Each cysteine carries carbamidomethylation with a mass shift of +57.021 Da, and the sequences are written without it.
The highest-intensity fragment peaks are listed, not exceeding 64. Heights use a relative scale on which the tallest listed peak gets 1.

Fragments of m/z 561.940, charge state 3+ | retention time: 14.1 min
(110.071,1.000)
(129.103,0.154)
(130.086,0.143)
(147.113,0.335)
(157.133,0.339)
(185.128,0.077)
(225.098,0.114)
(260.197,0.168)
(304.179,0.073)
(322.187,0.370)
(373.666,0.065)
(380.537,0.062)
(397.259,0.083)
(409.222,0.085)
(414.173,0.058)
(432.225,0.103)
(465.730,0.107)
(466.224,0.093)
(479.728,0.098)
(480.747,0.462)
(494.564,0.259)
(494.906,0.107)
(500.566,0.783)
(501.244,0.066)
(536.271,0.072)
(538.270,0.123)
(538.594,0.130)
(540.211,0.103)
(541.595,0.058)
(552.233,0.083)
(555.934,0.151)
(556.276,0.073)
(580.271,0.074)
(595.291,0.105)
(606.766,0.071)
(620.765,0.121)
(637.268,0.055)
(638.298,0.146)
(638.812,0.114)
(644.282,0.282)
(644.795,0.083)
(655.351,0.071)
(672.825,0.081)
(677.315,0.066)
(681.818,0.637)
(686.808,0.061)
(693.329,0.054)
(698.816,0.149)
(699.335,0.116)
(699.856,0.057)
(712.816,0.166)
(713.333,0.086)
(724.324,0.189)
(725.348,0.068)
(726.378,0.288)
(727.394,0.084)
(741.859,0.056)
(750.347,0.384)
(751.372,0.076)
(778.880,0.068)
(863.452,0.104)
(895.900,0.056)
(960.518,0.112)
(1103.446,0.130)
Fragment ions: imm. H (110.071), y1-H2O (129.103), y1-NH3 (130.086), y1 (147.113), a2 (157.133), b2 (185.128), int. HS (225.098), y2 (260.197), b3-H2O (304.179), b3 (322.187), y3 (397.259), b4 (409.222), y7++ (432.225), b9++ (479.728), y8++ (480.747), y13+++ (500.566), y9-H2O++ (536.271), precursor-H2O+++ (555.934), precursor-NH3+++ (556.276), b6 (595.291), y11++ (638.298), b12++ (644.282), y5 (655.351), y12-H2O++ (672.825), y12++ (681.818), b13++ (712.816), b7 (724.324), y6 (726.378), y13++ (750.347), y7 (863.452)
Peptide call: ALHSGEEPHAEEHLK
Assignment confidence: 0.99
Molecular formula: C72H110N22O25
Matched intensity: 70%
Taxon: Homo sapiens
Stretches of unproven order: A1-L2, G5-E6

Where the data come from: This sample is of Homo sapiens origin. Precursors were fragmented using HCD.